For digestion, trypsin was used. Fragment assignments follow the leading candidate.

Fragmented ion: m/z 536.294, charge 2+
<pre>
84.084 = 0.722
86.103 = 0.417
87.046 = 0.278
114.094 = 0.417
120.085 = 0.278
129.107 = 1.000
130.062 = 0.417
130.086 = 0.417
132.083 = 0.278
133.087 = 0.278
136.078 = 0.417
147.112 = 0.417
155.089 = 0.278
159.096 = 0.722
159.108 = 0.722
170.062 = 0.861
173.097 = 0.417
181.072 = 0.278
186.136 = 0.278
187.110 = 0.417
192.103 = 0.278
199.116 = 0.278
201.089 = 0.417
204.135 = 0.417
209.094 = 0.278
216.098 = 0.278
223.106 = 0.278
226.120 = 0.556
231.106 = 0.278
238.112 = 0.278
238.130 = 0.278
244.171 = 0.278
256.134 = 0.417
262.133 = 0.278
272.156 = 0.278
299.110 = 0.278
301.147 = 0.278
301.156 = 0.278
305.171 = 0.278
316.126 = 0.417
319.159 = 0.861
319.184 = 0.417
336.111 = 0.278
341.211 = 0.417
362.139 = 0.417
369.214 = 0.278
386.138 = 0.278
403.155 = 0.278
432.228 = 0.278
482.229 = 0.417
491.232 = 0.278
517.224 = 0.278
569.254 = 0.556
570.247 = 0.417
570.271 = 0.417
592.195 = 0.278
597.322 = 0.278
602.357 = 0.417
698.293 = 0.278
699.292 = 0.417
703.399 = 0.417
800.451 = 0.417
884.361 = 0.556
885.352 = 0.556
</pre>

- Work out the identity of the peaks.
  147.112 [y1]; 204.135 [y2]; 319.159 [y3]; 432.228 [y4]; 602.357 [y6]; 703.399 [y7]; 800.451 [y8]; 201.089 [b2]; 130.086 [y1-NH3]; 187.110 [y2-NH3]; 301.147 [y3-H2O]; 173.097 [a2]; 272.156 [int(TGL)]; 369.214 [int(PTGL)]; 597.322 [int(PTGLLD)]

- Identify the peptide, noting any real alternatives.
  1. EAAPTGLLDGK (0.99)

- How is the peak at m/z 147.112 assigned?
  At m/z 147.112: y1, corresponding to the last residue (K), charge 1+.

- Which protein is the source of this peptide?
  tRNA pseudouridine synthase D (truD, A0AAW8XHS0, Helicobacter pylori), residues 289 to 299.